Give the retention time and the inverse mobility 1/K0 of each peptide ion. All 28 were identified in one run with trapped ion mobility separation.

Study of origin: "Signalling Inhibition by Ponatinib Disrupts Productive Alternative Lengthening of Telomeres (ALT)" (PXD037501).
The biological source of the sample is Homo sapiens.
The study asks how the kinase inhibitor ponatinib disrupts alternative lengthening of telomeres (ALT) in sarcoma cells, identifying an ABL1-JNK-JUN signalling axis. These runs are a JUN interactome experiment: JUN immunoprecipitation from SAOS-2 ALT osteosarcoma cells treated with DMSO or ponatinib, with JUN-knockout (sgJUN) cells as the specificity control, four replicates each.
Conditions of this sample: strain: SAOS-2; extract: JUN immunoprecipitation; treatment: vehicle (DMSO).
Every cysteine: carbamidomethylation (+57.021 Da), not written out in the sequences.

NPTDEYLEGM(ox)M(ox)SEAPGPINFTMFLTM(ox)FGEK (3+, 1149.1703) RT 88.9 min; 1/K0 = 1.052
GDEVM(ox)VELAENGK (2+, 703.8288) RT 30.8 min; 1/K0 = 0.920
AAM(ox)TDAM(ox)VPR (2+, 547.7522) RT 13.6 min; 1/K0 = 0.815
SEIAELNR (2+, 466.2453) RT 20.9 min; 1/K0 = 0.760
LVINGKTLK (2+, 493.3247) RT 20.3 min; 1/K0 = 0.807
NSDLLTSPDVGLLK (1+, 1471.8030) RT 67.8 min; 1/K0 = 1.546
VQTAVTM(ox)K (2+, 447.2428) RT 8.4 min; 1/K0 = 0.749
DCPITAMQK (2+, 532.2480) RT 23.8 min; 1/K0 = 0.792
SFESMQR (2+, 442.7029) RT 14.7 min; 1/K0 = 0.744
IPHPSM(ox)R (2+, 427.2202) RT 5.8 min; 1/K0 = 0.733
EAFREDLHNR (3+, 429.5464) RT 12.9 min; 1/K0 = 0.706
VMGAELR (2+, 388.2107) RT 19.1 min; 1/K0 = 0.742
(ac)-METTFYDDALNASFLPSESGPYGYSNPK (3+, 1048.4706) RT 87.1 min; 1/K0 = 1.046
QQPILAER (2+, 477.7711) RT 19.3 min; 1/K0 = 0.778
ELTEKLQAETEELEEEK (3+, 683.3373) RT 51.5 min; 1/K0 = 0.843
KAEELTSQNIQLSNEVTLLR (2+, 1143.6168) RT 62.8 min; 1/K0 = 1.196
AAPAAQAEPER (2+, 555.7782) RT 11.9 min; 1/K0 = 0.823
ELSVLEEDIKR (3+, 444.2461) RT 37.9 min; 1/K0 = 0.745
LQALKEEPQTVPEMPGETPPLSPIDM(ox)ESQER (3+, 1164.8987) RT 65.7 min; 1/K0 = 1.059
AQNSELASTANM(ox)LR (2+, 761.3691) RT 28.8 min; 1/K0 = 0.991
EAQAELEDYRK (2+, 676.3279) RT 16.4 min; 1/K0 = 0.919
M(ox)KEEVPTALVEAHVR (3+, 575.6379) RT 31.8 min; 1/K0 = 0.831
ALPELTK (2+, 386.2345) RT 25.6 min; 1/K0 = 0.720
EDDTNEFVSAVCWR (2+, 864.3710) RT 65.6 min; 1/K0 = 1.004
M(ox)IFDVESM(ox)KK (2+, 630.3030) RT 22.6 min; 1/K0 = 0.885
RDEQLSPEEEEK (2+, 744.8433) RT 13.2 min; 1/K0 = 0.924
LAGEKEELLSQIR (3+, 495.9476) RT 37.4 min; 1/K0 = 0.782
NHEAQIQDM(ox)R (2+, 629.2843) RT 7.9 min; 1/K0 = 0.878